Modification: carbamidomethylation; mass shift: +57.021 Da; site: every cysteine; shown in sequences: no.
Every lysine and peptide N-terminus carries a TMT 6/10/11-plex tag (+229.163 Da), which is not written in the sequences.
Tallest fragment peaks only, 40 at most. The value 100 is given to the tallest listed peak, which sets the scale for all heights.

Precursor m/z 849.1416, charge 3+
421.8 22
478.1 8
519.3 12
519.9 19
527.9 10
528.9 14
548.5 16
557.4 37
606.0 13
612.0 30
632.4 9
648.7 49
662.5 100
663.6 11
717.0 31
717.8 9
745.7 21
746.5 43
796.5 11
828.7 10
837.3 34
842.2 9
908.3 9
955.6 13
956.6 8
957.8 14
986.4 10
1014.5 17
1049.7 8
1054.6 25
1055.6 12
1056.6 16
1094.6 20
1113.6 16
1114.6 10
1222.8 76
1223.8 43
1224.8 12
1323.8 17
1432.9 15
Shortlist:
* EHAFQITGPLPAPLLVLCPSR (prob. 99%)
Formula: C114[13C]4H190N29[15N]O30S
Precursor mass error: -2.3 ppm
Backbone bonds with an ion: 10 of 20
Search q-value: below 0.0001
Protein: Pleckstrin homology domain-containing family N member 1 (PLEKHN1, Q494U1)
Taxon: Homo sapiens
Precursor neutral mass: 2544.403 Da
Residues the ladder does not order: E1-Q5, P11-A12, P13-L15, C18-R21
Ions assigned:
421.8 b5^2
519.3 y4
527.9 y9^2
528.9 b7^2
557.4 b8^2
606.0 b9^2
612.0 y11^2
632.4 y5
662.5 b10^2
717.0 y13^2
745.7 y14^2
746.5 b12^2
908.3 b15^2
955.6 b6
956.6 b6 isotope
957.8 b16^2
1014.5 b17^2
1054.6 y9
1055.6 y9 isotope
1056.6 b7
1113.6 b8
1114.6 b8 isotope
1222.8 y11
1223.8 y11 isotope
1323.8 b10
1432.9 y13

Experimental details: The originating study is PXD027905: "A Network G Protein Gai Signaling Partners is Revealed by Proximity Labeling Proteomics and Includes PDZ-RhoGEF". The sample analysed here came from Homo sapiens. Enzyme used for proteolysis: trypsin. Peptides were fragmented with CID and the spectra were recorded on Orbitrap Fusion. Expect fragment mass errors of up to 0.5 m/z.